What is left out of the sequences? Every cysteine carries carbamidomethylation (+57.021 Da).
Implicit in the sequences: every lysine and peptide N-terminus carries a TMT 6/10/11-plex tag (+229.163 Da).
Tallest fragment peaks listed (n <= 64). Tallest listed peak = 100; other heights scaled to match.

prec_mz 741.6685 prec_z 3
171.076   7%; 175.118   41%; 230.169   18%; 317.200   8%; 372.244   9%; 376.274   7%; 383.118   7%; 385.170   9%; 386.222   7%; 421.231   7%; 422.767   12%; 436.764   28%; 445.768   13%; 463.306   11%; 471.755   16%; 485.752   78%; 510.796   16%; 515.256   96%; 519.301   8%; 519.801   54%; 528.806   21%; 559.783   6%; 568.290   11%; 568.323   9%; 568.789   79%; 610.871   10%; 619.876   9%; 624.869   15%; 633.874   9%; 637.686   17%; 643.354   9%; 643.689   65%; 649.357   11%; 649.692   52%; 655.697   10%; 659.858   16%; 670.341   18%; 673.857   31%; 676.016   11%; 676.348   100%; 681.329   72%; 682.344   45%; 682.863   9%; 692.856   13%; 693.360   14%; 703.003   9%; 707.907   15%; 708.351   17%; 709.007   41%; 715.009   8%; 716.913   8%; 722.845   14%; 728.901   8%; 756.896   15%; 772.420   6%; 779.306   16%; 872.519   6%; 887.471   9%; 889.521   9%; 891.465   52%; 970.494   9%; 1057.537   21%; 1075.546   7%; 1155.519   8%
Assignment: SS(+79.97)KEPS(+79.97)PIPS(+79.97)PGADR (90%) or S(+79.97)SKEPS(+79.97)PIPS(+79.97)PGADR (5%)
Mods: phosphorylation on S2, phosphorylation on S6 and phosphorylation on S10
Chemical formula: C80[13C]8H148N21[15N]2O37P3
Share of listed intensity explained: 45%
Bond coverage: 6 of 14
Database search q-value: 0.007
Protein: Spectrin beta chain (sptbn1, A0AB13A3L2)
Organism: Danio rerio
Measured neutral mass: 2221.984 Da
Residues the ladder does not order: S2-K3, P5-I8, P9-S10, P11-D14
Peak labels under the best match: 515.26 y5, 568.79 b6-H3PO4(2+), 485.75 b4(2+), 681.33 y7-H3PO4, 891.47 y9-H3PO4, 175.12 y1, 709.01 precursor-H3PO4(3+), 673.86 b8-H3PO4(2+), 436.76 b4-H3PO4(2+), 230.17 cleaved tag, 779.31 y7, 722.85 b8(2+), 372.24 b3-H3PO4(2+), 970.49 b4, 317.20 b1, 1155.52 y11-H3PO4, 421.23 b3(2+), 386.22 b2-H3PO4, 872.52 b4-H3PO4

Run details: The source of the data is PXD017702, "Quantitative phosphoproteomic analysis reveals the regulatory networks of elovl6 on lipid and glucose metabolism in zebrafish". The sample was obtained from Danio rerio. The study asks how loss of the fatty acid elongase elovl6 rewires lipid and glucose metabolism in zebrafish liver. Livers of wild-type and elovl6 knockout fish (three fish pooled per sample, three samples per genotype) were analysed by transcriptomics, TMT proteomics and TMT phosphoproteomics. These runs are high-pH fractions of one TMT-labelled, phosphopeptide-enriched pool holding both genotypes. Experimental condition: material: liver; extract: IMAC phosphopeptide enrichment; tmt mix: wild type and elovl6 knockout livers. Enzyme used for proteolysis: trypsin. Setup: Q Exactive Plus, HCD.